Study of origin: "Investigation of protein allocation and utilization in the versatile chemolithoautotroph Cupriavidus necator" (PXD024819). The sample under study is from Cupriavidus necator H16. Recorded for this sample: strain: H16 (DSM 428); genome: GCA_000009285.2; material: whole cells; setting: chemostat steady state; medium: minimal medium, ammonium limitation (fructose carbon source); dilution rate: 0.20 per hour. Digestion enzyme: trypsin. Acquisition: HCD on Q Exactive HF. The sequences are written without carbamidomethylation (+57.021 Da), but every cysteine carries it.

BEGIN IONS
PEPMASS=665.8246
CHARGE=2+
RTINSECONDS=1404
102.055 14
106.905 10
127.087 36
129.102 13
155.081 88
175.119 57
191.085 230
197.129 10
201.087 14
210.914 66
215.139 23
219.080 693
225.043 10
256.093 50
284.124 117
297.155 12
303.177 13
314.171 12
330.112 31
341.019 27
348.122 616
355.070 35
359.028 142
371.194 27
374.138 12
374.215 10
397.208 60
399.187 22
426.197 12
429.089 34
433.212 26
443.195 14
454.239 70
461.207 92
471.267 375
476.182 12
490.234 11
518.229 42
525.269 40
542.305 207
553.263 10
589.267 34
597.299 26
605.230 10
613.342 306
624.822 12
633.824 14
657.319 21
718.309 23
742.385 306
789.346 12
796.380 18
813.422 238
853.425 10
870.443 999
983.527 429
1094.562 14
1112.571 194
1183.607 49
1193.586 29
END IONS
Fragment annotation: 102.055 E immonium, 155.081 b2-CH4SO, 175.119 y1, 191.085 a2, 201.087 int AE, 219.080 b2, 284.124 b3-CH4SO, 297.155 int PAQ, 303.177 y2, 314.171 int AEL, 330.112 b3-H2O, 348.122 b3, 371.194 int AELG, 374.215 y3, 397.208 b4-CH4SO, 433.212 a4, 443.195 b4-H2O, 454.239 y4-NH3, 461.207 b4, 471.267 y4, 490.234 a5, 518.229 b5, 525.269 b6-CH4SO, 542.305 y5, 589.267 b6, 613.342 y6, 633.824 prec-CH4SO++, 718.309 b7, 742.385 y7, 789.346 b8, 796.380 b9-CH4SO, 813.422 y8, 853.425 y9-NH3, 870.443 y9, 983.527 y10, 1094.562 y11-H2O, 1112.571 y11, 1183.607 y12
Possible sequences:
1. M[Oxidation]AELGAEAAPAQR (99%)
Modifications: oxidation on M1
Elemental formula: C54H91N17O20S
Intensity explained: 90%
Cleavages seen: 12 of 12
Species: Cupriavidus necator
Measured neutral mass: 1329.635 Da
Order not shown by the fragments: none